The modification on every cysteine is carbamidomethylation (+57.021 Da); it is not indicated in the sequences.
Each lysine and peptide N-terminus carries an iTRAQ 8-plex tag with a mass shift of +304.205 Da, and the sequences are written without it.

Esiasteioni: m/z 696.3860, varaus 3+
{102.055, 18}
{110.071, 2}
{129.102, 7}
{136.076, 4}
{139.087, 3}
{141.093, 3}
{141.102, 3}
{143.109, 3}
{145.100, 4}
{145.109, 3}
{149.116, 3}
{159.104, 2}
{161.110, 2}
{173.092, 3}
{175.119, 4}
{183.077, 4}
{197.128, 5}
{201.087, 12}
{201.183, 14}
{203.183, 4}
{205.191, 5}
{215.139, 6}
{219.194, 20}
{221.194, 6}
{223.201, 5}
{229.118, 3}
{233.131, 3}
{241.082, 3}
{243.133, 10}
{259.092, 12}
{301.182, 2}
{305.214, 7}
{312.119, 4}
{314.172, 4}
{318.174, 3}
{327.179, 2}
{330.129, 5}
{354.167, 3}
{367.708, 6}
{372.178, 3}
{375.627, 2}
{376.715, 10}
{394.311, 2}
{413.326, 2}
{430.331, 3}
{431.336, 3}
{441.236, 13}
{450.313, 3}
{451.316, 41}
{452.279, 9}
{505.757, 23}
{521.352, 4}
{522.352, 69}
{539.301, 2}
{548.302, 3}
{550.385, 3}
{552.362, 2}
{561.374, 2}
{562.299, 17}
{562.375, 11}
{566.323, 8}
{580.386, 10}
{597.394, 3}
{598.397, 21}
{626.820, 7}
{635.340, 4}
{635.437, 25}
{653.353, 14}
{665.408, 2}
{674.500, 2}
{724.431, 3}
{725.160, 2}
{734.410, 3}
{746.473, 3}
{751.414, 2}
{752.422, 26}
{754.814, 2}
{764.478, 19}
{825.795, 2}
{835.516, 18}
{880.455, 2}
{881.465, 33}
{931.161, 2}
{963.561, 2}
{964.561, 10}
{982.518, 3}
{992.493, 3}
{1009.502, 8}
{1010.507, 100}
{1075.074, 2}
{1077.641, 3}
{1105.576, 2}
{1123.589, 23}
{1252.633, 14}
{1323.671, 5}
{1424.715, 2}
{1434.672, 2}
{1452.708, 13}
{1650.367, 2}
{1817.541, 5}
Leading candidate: FNSVEEIEAEIAK - confident
Modified residues: only the fixed ones
Molecular formula: C79[13C]14H151N21[15N]2O30
Theoretical neutral mass: 2086.1408 Da
Share of listed intensity explained: 65%
Backbone bonds with an ion: 12 of 12
Neutral mass: 2086.136 Da
Peak labels: immonium E at 102.055, internal EA-28 at 173.092, internal EA-18 at 183.077, internal EA at 201.087, internal EI-28 at 215.139, internal VE at 229.118, internal EE-18 at 241.082, internal EI at 243.133, internal EE at 259.092, whole tag at 305.214, internal EAE-18 at 312.119, internal IEA at 314.172, internal EAE at 330.129, internal EEI-18 at 354.167, internal EEI at 372.178, y1 at 451.316, b1 at 452.279, y2 at 522.352, b2 at 566.323, b3-18 at 635.340, y3 at 635.437, b3 at 653.353, a4 at 724.431, b4-18 at 734.410, y4-18 at 746.473, b4 at 752.422, y4 at 764.478, y5 at 835.516, b5 at 881.465, y6 at 964.561, a6 at 982.518, b6-18 at 992.493, b6 at 1010.507, y7 at 1077.641, b7-18 at 1105.576, b7 at 1123.589, b8 at 1252.633, b9 at 1323.671, a10 at 1424.715, b10 at 1452.708

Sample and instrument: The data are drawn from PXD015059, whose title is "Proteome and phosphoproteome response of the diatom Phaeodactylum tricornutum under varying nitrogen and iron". The sample was sourced from Phaeodactylum tricornutum. Conditions of this sample: material: cells; fraction: fraction 2. Acquisition was done on LTQ Orbitrap Velos.